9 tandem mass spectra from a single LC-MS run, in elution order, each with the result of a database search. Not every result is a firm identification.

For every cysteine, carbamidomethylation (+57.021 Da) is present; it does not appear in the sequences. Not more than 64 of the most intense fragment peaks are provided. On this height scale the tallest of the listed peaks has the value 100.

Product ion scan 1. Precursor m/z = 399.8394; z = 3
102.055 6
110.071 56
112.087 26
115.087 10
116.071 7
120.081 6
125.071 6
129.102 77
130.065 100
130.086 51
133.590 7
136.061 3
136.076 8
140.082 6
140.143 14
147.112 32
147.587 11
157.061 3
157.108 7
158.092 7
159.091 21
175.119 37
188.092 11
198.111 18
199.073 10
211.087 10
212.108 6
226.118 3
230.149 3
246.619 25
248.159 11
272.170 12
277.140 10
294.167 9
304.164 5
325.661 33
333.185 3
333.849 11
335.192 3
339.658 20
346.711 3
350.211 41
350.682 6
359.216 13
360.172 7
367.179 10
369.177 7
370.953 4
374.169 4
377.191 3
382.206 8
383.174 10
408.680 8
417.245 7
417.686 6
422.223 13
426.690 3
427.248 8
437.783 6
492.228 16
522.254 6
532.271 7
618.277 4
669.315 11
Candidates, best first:
1) HRES[Phospho]WSSTK (99%)
Mods: phosphorylation on S4 | Neutral mass: 1196.496 Da
Peaks accounted for: Imm-E 102.055 | Imm-H 110.071 | Imm-R-NH3 112.087 | y2-NH3++ 116.071 | y1-H2O 129.102 | y1-NH3 130.086 | y1 147.112 | b2++ 147.587 | b3++ 212.108 | y2-H2O 230.149 | b4-H3PO4++ 246.619 | y2 248.159 | b2-NH3 277.140 | b2 294.167 | y3 335.192 | b5-H3PO4++ 339.658 | precursor-H3PO4+++ 367.179 | b6-H3PO4++ 383.174 | y4 422.223 | b7-H3PO4++ 426.690 | b4-H3PO4 492.228

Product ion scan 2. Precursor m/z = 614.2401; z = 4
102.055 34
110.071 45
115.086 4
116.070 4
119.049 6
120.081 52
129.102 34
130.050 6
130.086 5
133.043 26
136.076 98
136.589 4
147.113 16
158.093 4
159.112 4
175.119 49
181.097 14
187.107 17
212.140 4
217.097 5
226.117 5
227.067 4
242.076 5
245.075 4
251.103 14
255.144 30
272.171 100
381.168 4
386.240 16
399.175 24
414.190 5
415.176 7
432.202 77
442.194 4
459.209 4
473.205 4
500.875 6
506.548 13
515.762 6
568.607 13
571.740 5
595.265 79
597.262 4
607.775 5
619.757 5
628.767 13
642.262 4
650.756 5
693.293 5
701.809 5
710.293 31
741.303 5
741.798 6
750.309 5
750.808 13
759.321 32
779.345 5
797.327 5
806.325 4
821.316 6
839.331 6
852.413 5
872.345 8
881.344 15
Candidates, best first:
1) FNHHCKDHTVS[Phospho]GDEDYCPR (45%)
2) FNHHCKDHT[Phospho]VSGDEDYCPR (45%)
The peaks do not settle the modification site.
Neutral mass: 2452.931 Da
Peaks accounted for for the leading candidate: Imm-E 102.055 | Imm-H 110.071 | Imm-F 120.081 | Imm-C(cam) 133.043 | Imm-Y 136.076 | y2++ 136.589 | y1-NH3 158.093 | y1 175.119 | internal DE-H2O 227.067 | internal DE 245.075 | y2-NH3 255.144 | y2 272.171 | b3-H2O 381.168 | b3 399.175 | y3-H2O 414.190 | y3-NH3 415.176 | y3 432.202 | y4 595.265 | b12-H3PO4++ 701.809 | y5 710.293 | b13-H3PO4++ 759.321 | y6-H2O 821.316 | y6 839.331

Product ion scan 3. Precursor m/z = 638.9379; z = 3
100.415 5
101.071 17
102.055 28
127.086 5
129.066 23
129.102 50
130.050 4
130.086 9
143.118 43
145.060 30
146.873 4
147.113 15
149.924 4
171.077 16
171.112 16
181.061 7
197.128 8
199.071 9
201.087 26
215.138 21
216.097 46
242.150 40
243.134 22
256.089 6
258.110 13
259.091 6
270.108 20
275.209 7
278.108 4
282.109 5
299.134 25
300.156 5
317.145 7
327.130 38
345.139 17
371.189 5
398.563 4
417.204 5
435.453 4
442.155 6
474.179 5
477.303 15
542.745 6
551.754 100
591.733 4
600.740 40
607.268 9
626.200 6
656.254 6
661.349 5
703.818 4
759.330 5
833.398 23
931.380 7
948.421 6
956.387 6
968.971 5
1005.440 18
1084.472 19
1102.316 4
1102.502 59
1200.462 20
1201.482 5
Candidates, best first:
1) AGLESGAEPGDGDS[Phospho]DTTKK (95%)
Mods: phosphorylation on S14 | Neutral mass: 1913.792 Da
Peaks accounted for: a2 101.071 | Imm-E 102.055 | b2 129.066 | y1-H2O 129.102 | y1-NH3 130.086 | internal GL-CO 143.118 | internal SG 145.060 | y1 147.113 | internal GL 171.112 | internal AE 201.087 | internal LE-CO 215.138 | internal SGA 216.097 | b3 242.150 | internal LE 243.134 | internal GAE 258.110 | internal PGD 270.108 | y2 275.209 | internal GLE 300.156 | internal PGDG 327.130 | internal ESGA 345.139 | b4 371.189 | y8-H3PO4++ 417.204 | internal PGDGD 442.155 | y4 477.303 | y11-H3PO4++ 551.754 | y11-H2O++ 591.733 | y11++ 600.740 | y12-H2O++ 656.254 | y6-H3PO4 661.349 | y6 759.330 | y8-H3PO4 833.398 | y8 931.380 | y9-H3PO4 948.421 | y10-H3PO4 1005.440 | y11-H3PO4 1102.502 | y11 1200.462

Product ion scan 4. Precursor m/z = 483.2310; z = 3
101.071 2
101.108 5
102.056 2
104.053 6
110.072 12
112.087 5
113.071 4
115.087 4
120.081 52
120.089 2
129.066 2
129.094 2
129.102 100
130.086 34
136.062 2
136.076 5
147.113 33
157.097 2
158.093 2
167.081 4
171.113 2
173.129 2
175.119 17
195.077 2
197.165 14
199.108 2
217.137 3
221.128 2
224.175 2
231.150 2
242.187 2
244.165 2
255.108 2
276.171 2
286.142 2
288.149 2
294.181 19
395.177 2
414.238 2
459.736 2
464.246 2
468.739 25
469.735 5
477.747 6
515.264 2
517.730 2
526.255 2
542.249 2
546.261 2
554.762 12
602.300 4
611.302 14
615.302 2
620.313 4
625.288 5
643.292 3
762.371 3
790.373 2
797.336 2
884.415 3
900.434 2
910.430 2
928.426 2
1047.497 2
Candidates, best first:
1) KLGDMRNS[Phospho]ATFK (70%)
2) KLGDMRNSAT[Phospho]FK (25%)
The peaks do not settle the modification site.
Neutral mass: 1446.671 Da
Peaks accounted for for the leading candidate: a1 101.108 | Imm-M 104.053 | Imm-R-NH3 112.087 | Imm-F 120.081 | y1-H2O 129.102 | y1-NH3 130.086 | y1 147.113 | internal LG 171.113 | b4-NH3++ 199.108 | b2-H2O 224.175 | b2 242.187 | y2-H2O 276.171 | internal LGD 286.142 | internal MR 288.149 | y2 294.181 | b4 414.238 | y8-H3PO4++ 468.739 | y8++ 517.730 | y9-H3PO4++ 526.255 | y10-H3PO4++ 554.762 | b11-H3PO4++ 602.300 | y11-H3PO4++ 611.302

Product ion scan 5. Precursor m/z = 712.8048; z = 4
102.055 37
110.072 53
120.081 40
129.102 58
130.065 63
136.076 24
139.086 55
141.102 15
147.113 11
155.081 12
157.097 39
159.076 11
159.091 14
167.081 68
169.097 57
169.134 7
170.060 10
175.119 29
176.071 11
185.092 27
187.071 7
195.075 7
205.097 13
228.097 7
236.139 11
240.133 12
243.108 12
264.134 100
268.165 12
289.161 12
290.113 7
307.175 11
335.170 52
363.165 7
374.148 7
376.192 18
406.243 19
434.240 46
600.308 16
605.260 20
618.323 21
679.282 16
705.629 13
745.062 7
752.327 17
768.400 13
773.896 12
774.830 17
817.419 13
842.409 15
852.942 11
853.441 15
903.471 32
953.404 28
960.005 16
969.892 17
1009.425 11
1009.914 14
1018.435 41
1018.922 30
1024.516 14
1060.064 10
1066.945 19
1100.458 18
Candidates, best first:
1) S[Phospho]PPAVPSPPSSTDHSSHFSNFNDNSR (90%)
2) SPPAVPS[Phospho]PPSSTDHSSHFSNFNDNSR (5%)
The peaks do not settle the modification site.
Mods: phosphorylation on S1 | Neutral mass: 2847.190 Da
Peaks accounted for for the leading candidate: Imm-H 110.072 | Imm-F 120.081 | internal PA-CO 141.102 | internal PS-CO 157.097 | b2-H3PO4 167.081 | internal PA 169.097 | y1 175.119 | internal PS 185.092 | b3-H3PO4 264.134 | internal PAV 268.165 | b4-H3PO4 335.170 | y3 376.192 | b5-H3PO4 434.240 | y5 605.260 | b7-H3PO4 618.323 | y18+++ 679.282 | y6 752.327 | y13++ 774.830 | y8 953.404 | y17++ 969.892 | y18-H2O++ 1009.425 | y18-NH3++ 1009.914 | y18++ 1018.435 | y19++ 1066.945 | y9 1100.458

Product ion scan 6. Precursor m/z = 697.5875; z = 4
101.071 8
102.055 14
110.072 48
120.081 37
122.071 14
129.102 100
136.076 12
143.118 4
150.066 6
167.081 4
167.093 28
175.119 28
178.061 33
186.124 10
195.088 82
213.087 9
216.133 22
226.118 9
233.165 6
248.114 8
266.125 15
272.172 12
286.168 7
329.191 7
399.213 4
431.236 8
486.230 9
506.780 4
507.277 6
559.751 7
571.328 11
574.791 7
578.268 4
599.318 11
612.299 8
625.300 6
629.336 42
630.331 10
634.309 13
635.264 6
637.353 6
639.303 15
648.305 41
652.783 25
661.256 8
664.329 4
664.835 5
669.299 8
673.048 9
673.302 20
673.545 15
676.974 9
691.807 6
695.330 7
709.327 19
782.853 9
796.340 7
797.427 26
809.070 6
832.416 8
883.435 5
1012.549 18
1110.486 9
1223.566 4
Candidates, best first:
1) GHAGNPRDPTDEGIFISKVS[Phospho]PTGAAGR (90%)
Mods: phosphorylation on S20 | Neutral mass: 2786.321 Da
Peaks accounted for: Imm-E 102.055 | Imm-H 110.072 | Imm-F 120.081 | a2 167.093 | y1 175.119 | b2 195.088 | internal DP 213.087 | internal SK 216.133 | b3-H2O 248.114 | b3 266.125 | y9-H3PO4++ 399.213 | y5 431.236 | y11-H3PO4++ 506.780 | b11++ 559.751 | y7 629.336 | b13++ 652.783 | b14++ 709.327 | b15++ 782.853 | y8 796.340 | y9-H3PO4 797.427 | y11-H3PO4 1012.549

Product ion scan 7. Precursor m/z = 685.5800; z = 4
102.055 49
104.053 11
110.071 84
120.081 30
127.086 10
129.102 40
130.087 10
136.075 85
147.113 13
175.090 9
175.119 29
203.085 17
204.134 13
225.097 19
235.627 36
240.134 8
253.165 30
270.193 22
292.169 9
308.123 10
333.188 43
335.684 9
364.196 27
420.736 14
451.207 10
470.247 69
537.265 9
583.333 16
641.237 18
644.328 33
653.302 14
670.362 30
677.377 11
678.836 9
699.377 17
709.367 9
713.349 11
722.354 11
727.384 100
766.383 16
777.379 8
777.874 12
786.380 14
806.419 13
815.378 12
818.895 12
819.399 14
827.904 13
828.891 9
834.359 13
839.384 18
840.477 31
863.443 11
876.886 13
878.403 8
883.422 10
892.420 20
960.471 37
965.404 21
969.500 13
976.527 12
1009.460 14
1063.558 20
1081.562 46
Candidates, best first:
1) LRPYFEGLSHSS[Phospho]SQTEIGSIHSAR (70%)
2) LRPYFEGLSHSSS[Phospho]QTEIGSIHSAR (15%)
3) LRPYFEGLSHS[Phospho]SSQTEIGSIHSAR (15%)
The peaks do not settle the modification site.
Neutral mass: 2738.291 Da
Peaks accounted for for the leading candidate: Imm-E 102.055 | Imm-H 110.071 | Imm-F 120.081 | b2-NH3++ 127.086 | Imm-Y 136.075 | y1 175.119 | internal SH 225.097 | y4++ 235.627 | b2-NH3 253.165 | b2 270.193 | y5++ 292.169 | y3 333.188 | y6++ 335.684 | y7++ 364.196 | y8++ 420.736 | y4 470.247 | y5 583.333 | b11++ 644.328 | y6 670.362 | b5 677.377 | b12-H3PO4++ 678.836 | y7-H2O 709.367 | b13-H3PO4++ 722.354 | y7 727.384 | b14-H3PO4++ 786.380 | b6 806.419 | b7 863.443 | b15-H2O++ 876.886 | b8 976.527 | b9 1063.558

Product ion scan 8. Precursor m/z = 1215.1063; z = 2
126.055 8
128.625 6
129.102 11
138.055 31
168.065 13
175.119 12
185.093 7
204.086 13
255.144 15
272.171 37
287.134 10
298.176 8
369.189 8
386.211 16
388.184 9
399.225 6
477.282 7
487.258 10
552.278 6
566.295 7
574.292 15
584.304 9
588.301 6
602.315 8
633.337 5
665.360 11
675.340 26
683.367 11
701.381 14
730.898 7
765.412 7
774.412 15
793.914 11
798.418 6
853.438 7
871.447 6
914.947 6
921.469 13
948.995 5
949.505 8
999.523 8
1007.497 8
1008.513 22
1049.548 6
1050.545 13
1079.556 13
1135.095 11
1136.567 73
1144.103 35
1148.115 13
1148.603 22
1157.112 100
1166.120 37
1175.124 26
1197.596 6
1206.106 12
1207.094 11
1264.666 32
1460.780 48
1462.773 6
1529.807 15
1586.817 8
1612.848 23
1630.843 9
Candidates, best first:
1) LTTTGQVTS[Phospho]PVKGASFVTSTNPR (99%)
Mods: phosphorylation on S9 | Neutral mass: 2428.198 Da
Peaks accounted for: y1 175.119 | y2-NH3 255.144 | y2 272.171 | internal TGQ 287.134 | b3-H2O 298.176 | y3-NH3 369.189 | y3 386.211 | internal TTGQ 388.184 | b4-H2O 399.225 | y4 487.258 | y5 574.292 | b6-H2O 584.304 | b6 602.315 | y6 675.340 | b7-H2O 683.367 | b7 701.381 | y14++ 730.898 | y15-H3PO4++ 765.412 | y7 774.412 | b9-H3PO4 871.447 | y8 921.469 | y9 1008.513 | y10 1079.556 | y11 1136.567 | precursor-H3PO4++ 1166.120 | precursor-H2O++ 1206.106 | y12 1264.666 | y14 1460.780 | y15-H3PO4 1529.807 | y16-H3PO4 1630.843

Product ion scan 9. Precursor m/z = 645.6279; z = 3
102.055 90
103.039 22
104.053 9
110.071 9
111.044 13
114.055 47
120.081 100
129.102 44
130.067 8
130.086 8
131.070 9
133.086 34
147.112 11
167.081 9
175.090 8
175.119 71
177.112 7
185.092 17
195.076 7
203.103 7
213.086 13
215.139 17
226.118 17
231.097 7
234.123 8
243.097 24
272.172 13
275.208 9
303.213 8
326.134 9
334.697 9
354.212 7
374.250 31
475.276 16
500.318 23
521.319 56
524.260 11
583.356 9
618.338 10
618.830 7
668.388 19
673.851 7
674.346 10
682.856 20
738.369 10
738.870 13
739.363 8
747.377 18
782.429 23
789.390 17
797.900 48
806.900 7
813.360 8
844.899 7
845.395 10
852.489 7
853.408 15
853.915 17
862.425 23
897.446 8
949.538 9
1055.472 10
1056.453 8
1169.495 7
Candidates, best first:
1) [Acetyl]-AETEERS[Phospho]LDNFFAKR (99%)
Mods: acetylation on the N-terminus and phosphorylation on S7 | Neutral mass: 1933.862 Da
Peaks accounted for: Imm-E 102.055 | b1 114.055 | Imm-F 120.081 | y1 175.119 | internal ET-CO 203.103 | internal ET-H2O 213.086 | internal ET 231.097 | b2 243.097 | y2 303.213 | b3-H2O 326.134 | y5++ 334.697 | y3 374.250 | y4 521.319 | y10-H3PO4++ 618.338 | y5 668.388 | y11-H3PO4++ 682.856 | y12-H3PO4++ 747.377 | y6 782.429 | y13-H3PO4++ 797.900 | y14-H3PO4++ 862.425 | b9-H3PO4 1055.472 | b10-H3PO4 1169.495

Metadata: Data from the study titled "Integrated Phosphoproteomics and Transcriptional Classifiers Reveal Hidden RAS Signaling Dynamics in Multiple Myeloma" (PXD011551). This sample is of Homo sapiens origin. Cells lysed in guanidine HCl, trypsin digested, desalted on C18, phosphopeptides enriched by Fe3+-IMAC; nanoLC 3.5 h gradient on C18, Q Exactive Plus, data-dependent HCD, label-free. Recorded for this sample: health: multiple myeloma; strain: AMO-1; extract: phosphopeptide enrichment (Fe3+-IMAC). The enzyme used for digestion was trypsin. MS2 spectra: HCD, acquired on Q Exactive Plus.